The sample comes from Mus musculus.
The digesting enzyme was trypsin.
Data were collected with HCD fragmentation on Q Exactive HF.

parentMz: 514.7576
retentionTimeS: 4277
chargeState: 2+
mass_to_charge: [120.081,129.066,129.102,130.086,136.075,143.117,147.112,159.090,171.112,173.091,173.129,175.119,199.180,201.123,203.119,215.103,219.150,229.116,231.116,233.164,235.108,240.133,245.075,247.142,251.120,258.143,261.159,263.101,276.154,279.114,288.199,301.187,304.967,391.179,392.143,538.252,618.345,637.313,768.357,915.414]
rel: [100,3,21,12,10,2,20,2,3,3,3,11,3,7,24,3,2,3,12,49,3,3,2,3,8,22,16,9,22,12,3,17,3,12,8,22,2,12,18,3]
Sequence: LFMVFDEK
Confidence: high
Elemental formula: C49H73N9O13S
Monoisotopic mass: 1027.5049 Da
Matched intensity: 83%
Bond coverage: 7 of 7
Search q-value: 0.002
Source protein: Coagulation factor V (F5, O88783)
Taxon: Mus musculus
Neutral mass: 1027.501 Da
Stretches of unproven order: none
Labelled peaks: {"imm(F)": 120.081, "y1-H2O": 129.102, "y1-NH3": 130.086, "y1": 147.112, "int(MV-CO)": 203.119, "int(VF-CO)": 219.150, "int(MV)": 231.116, "a2": 233.164, "int(FD-CO)": 235.108, "int(DE)": 245.075, "int(VF)": 247.142, "int(FM-CO)": 251.120, "y2-H2O": 258.143, "b2": 261.159, "int(FD)": 263.101, "y2": 276.154, "int(FM)": 279.114, "y3": 391.179, "int(FDE)": 392.143, "y4": 538.252, "y5": 637.313, "y6": 768.357, "y7": 915.414}